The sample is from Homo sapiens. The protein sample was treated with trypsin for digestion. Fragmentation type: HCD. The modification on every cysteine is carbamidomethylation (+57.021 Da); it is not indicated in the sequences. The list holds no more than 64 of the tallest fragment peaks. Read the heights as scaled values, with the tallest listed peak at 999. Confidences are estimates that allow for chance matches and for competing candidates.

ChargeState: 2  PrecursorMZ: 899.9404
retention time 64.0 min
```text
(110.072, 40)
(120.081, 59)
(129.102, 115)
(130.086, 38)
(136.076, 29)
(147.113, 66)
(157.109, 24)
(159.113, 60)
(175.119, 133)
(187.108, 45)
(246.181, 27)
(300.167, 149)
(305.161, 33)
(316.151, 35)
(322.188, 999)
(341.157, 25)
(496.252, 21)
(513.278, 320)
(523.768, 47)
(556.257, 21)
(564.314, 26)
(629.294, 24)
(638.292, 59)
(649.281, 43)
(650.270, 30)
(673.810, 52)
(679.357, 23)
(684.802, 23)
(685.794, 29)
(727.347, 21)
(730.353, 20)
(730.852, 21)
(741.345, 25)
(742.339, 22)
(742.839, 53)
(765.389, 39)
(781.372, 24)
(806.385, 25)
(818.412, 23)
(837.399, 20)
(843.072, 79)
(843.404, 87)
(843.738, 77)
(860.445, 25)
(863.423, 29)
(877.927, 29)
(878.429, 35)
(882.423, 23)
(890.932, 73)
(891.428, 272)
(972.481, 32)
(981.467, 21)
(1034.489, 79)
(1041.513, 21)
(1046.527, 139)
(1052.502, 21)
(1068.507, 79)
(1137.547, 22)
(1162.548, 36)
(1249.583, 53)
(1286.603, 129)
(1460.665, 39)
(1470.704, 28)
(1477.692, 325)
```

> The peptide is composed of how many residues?
The peptide is 15 residues long.

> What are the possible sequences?
1. RLQDSFASETNLDFR (prob. 99%)

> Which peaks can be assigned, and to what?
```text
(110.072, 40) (unassigned)
(120.081, 59) (imm. F)
(129.102, 115) (unassigned)
(130.086, 38) (unassigned)
(136.076, 29) (unassigned)
(147.113, 66) (unassigned)
(157.109, 24) (y1-H2O)
(159.113, 60) (unassigned)
(175.119, 133) (y1)
(187.108, 45) (unassigned)
(246.181, 27) (unassigned)
(300.167, 149) (unassigned)
(305.161, 33) (y2-NH3)
(316.151, 35) (unassigned)
(322.188, 999) (y2)
(341.157, 25) (unassigned)
(496.252, 21) (b4-NH3)
(513.278, 320) (b4)
(523.768, 47) (unassigned)
(556.257, 21) (unassigned)
(564.314, 26) (unassigned)
(629.294, 24) (unassigned)
(638.292, 59) (unassigned)
(649.281, 43) (unassigned)
(650.270, 30) (unassigned)
(673.810, 52) (unassigned)
(679.357, 23) (unassigned)
(684.802, 23) (unassigned)
(685.794, 29) (unassigned)
(727.347, 21) (unassigned)
(730.353, 20) (b6-NH3)
(730.852, 21) (unassigned)
(741.345, 25) (unassigned)
(742.339, 22) (unassigned)
(742.839, 53) (unassigned)
(765.389, 39) (y6)
(781.372, 24) (unassigned)
(806.385, 25) (unassigned)
(818.412, 23) (b7)
(837.399, 20) (unassigned)
(843.072, 79) (unassigned)
(843.404, 87) (unassigned)
(843.738, 77) (unassigned)
(860.445, 25) (unassigned)
(863.423, 29) (unassigned)
(877.927, 29) (unassigned)
(878.429, 35) (unassigned)
(882.423, 23) (unassigned)
(890.932, 73) (prec-H2O²⁺)
(891.428, 272) (prec-NH3²⁺)
(972.481, 32) (unassigned)
(981.467, 21) (y8)
(1034.489, 79) (b9)
(1041.513, 21) (unassigned)
(1046.527, 139) (unassigned)
(1052.502, 21) (y9)
(1068.507, 79) (unassigned)
(1137.547, 22) (unassigned)
(1162.548, 36) (unassigned)
(1249.583, 53) (b11)
(1286.603, 129) (y11)
(1460.665, 39) (b13-NH3)
(1470.704, 28) (unassigned)
(1477.692, 325) (b13)
```

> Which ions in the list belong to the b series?
b4, b7, b9, b11 and b13.

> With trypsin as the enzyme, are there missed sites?
Missed cleavages: 1; C-terminal to R1.